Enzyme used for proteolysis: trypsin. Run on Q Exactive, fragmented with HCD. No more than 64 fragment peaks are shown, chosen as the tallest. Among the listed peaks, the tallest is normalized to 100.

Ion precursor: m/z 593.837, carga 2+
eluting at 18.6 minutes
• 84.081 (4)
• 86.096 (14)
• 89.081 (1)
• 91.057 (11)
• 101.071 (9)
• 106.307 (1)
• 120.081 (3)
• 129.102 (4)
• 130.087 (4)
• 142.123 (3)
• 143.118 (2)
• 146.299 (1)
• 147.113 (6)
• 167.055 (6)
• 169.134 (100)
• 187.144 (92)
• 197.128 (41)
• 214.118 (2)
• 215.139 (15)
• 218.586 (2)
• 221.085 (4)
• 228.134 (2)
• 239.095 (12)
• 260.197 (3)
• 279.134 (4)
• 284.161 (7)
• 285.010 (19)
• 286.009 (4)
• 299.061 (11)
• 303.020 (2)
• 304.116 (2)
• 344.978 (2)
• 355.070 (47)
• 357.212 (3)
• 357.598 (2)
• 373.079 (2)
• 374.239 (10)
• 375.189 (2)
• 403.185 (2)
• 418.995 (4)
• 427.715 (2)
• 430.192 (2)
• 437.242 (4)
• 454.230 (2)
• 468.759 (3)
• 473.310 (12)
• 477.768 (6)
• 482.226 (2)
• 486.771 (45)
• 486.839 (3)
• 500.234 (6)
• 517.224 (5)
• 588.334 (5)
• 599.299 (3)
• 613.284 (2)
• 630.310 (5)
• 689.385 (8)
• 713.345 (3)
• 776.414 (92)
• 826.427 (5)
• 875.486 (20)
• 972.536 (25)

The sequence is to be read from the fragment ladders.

The precursor has m/z 593.837 and charge 2+, which gives a neutral mass of 1185.659 Da.

y series (read from the C-terminus; start 19.018, water plus a proton):
y1 147.113: +128.095 = K
y2 260.197: +113.084 = L/I
y3 374.239: +114.042 = N
y4 473.310: +99.071 = V
y5 588.334: +115.024 = D
y6 689.385: +101.051 = T
y7 776.414: +87.029 = S
y8 875.486: +99.072 = V
y9 972.536: +97.050 = P
From the final y ion to the whole peptide (MH+): 214.13 = tentatively L/I + T, order unknown

These singly charged ions give only part of the sequence: <gap 214.13>PVSTDVNLK. L stands for leucine or isoleucine, which have the same mass.

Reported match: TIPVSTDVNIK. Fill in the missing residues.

- TI: calculated 214.132, observed 214.13
Its calculated mass is 1185.661 Da, and the precursor gives 1185.659.

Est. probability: 99%
Matched peaks:
y1	147.113
y2	260.197
y3	374.239
y4	473.310
y5	588.334
y6	689.385
y7	776.414
y8	875.486
y9	972.536
y9++	486.771
b2	215.139
y1-H2O	129.102
y1-NH3	130.087
y3-NH3	357.212
y9-H2O++	477.768
b2-H2O	197.128
a2	187.144
VN internal	214.118
NI internal	228.134
PVS internal	284.161
STD internal	304.116
VSTD internal	403.185
TDVN internal	430.192
PVSTD internal	500.234
PVSTDV internal	599.299
imm K-NH3	84.081
imm L/I	86.096